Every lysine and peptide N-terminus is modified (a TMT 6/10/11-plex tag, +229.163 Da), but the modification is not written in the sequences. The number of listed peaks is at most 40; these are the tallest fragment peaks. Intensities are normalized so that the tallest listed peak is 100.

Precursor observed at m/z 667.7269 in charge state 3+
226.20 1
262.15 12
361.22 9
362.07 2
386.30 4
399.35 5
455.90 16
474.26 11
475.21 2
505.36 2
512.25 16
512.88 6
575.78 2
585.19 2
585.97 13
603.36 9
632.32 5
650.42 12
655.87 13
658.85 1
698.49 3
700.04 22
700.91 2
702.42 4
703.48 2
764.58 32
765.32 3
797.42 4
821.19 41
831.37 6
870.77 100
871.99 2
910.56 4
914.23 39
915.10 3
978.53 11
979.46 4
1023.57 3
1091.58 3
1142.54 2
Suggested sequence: GVPGSAVLLFEVELVSR [0.99]
Elemental formula: C89[13C]4H154N21[15N]O26 | Monoisotopic mass: 2000.1509 Da | Precursor error: +4.0 ppm | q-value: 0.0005 | Taxon: Homo sapiens | Neutral mass: 2000.159 Da | Order not fixed by the main ion series: G1-V2, P3-A6
Peak annotations: 262.15 y2, 361.22 y3, 474.26 y4, 603.36 y5, 702.42 y6, 831.37 y7, 978.53 y8, 1091.58 y9, 386.30 b2, 698.49 b6, 797.42 b7, 399.35 b7^2+, 910.56 b8, 455.90 b8^2+, 1023.57 b9, 585.97 b10^2+, 650.42 b11^2+, 700.04 b12^2+, 764.58 b13^2+, 821.19 b14^2+, 870.77 b15^2+, 914.23 b16^2+, 512.25 b9^2+ or a4, 362.07 y3 M+1, 475.21 y4 M+1, 703.48 y6 M+1, 979.46 y8 M+1

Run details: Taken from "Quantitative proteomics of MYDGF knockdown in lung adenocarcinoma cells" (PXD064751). Sample organism: Homo sapiens. The digesting enzyme was trypsin. Instrument used: Orbitrap Fusion Lumos. Fragmentation used: CID. Expect fragment mass errors of up to 0.5 m/z.